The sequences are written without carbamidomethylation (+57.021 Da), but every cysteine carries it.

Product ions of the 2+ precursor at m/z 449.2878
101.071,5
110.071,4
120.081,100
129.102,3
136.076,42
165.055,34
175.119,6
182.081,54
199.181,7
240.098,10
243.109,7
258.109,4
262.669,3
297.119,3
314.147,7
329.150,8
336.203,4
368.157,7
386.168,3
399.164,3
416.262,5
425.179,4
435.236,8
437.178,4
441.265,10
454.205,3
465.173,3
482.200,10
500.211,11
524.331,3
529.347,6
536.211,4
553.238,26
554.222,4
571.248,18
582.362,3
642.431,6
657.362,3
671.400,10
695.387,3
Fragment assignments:
- 175.119: y1
- 524.331: y4
- 262.669: y4(2+)
- 671.400: y5
- 336.203: y5(2+)
- 199.181: a2
- 110.071: imm. H
- 120.081: imm. F
Candidate peptides:
1) LIFHLVR (medium, 80%)
Precursor neutral mass: 896.561 Da

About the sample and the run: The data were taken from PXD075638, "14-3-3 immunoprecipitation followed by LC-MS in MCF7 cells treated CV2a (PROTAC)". The sample was sourced from Homo sapiens. Conditions of this sample: strain: MCF7; material: cells; extract: pan-14-3-3 immunoprecipitation. Enzyme used for proteolysis: trypsin. Acquisition details: instrument Orbitrap Exploris 480, fragmentation HCD.